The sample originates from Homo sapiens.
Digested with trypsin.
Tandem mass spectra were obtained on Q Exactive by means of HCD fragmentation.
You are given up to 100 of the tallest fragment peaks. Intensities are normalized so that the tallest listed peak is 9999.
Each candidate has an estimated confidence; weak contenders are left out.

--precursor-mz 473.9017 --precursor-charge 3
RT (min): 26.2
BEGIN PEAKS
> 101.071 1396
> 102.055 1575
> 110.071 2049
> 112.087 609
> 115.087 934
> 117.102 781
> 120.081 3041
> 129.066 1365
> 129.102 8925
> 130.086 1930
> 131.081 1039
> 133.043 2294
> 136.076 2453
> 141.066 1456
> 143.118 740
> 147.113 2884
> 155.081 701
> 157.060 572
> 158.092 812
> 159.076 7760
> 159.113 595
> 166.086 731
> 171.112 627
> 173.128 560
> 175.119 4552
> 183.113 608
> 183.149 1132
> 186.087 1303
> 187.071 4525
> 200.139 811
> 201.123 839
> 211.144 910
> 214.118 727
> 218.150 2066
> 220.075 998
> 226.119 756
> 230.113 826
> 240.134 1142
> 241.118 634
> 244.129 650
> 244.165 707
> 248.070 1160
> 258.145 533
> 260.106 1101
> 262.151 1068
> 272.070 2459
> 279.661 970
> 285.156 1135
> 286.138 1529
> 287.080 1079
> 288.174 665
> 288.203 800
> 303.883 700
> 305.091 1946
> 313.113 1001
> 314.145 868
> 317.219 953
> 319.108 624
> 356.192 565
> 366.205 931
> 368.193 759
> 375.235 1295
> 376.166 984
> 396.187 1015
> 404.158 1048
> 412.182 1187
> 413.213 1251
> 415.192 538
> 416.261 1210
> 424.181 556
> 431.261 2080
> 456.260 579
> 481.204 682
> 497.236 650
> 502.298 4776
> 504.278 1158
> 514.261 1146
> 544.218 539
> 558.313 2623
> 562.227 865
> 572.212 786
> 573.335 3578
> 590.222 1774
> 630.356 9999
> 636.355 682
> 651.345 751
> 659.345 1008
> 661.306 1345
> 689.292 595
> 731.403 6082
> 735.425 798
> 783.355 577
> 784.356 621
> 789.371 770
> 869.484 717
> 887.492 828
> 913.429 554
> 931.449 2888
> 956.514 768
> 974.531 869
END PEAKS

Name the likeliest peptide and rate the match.
DAVC[+57.0215]SGVTGAANVAK (prob. 0.99)

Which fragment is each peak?
ion	m/z
y1	147.113
y2	218.150
y3	317.219
y3²⁺	159.113
y4	431.261
y5	502.298
y6	573.335
y7	630.356
y8	731.403
y8²⁺	366.205
y10	887.492
y11	974.531
b2	187.071
b3	286.138
b6	590.222
b7	689.292
y1-H2O	129.102
y1-NH3	130.086
y2-H2O	200.139
y2-NH3	201.123
y10-H2O	869.484
y11-H2O	956.514
b6-H2O	572.212
a2	159.076
a3	258.145
a6	562.227
internal SGV-H2O	226.119
internal TGA	230.113
internal SGV	244.129
internal ANV	285.156
internal C[+57.0215]SG-H2O	287.080
internal C[+57.0215]SG	305.091
internal GAAN	314.145
internal AANV	356.192
internal VC[+57.0215]SG	404.158
Imm-C(cam)	133.043

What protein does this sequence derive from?
Perilipin-4 (PLIN4, Q96Q06), residues 797 to 811.